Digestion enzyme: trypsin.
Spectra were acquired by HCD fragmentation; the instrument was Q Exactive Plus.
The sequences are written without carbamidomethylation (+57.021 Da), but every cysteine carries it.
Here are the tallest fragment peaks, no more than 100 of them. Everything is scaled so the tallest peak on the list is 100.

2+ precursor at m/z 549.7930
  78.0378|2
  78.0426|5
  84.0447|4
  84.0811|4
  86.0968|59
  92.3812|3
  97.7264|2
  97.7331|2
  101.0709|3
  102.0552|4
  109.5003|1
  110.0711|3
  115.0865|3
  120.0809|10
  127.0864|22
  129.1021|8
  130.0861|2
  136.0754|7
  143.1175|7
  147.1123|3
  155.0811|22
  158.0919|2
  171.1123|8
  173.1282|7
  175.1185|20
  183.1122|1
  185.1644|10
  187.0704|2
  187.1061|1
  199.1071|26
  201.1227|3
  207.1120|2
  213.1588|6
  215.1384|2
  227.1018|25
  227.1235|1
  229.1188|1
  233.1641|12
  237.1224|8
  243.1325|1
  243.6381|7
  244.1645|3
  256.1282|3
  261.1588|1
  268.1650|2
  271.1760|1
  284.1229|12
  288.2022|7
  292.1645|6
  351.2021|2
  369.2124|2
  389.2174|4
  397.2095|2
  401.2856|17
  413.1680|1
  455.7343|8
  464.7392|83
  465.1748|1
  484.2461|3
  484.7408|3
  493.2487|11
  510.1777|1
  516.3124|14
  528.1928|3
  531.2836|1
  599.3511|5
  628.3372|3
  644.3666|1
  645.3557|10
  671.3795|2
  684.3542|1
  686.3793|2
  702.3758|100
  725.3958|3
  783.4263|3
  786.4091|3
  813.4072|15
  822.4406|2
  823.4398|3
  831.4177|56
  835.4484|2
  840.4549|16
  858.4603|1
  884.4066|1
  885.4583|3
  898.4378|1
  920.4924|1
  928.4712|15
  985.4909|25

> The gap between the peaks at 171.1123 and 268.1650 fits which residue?
A gap of 97.0527 fits proline (P), residue mass 97.0528.

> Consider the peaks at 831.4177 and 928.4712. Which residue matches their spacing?
Difference 97.0535, in line with proline (P) (residue mass 97.0528).

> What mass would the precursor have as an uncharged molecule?
1097.571 Da, found by subtracting 1.00728 from the m/z and multiplying the difference by 2.

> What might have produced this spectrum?
LGPEGEDLIR (0.99)

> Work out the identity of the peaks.
y1 = 175.1185, y2 = 288.2022, y3 = 401.2856, y4 = 516.3124, y5 = 645.3557, y6 = 702.3758, y7 = 831.4177, y8 = 928.4712, y8(2+) = 464.7392, y9 = 985.4909, y9(2+) = 493.2487, b2 = 171.1123, b3 = 268.1650, b4 = 397.2095, y1-NH3 = 158.0919, y2-NH3 = 271.1760, y7-H2O = 813.4072, y8-H2O(2+) = 455.7343, y9-H2O(2+) = 484.2461, y9-NH3(2+) = 484.7408, a2 = 143.1175, a4 = 369.2124, int(GP-CO) = 127.0864, int(GP) = 155.0811, int(EG) = 187.0704, int(PE-CO) = 199.1071, int(DL-CO) = 201.1227, int(PE) = 227.1018, int(DL) = 229.1188, int(GPE) = 284.1229, int(PEGE) = 413.1680, int(PEGED) = 528.1928, immonium E-H2O = 84.0447, immonium L/I = 86.0968, immonium E = 102.0552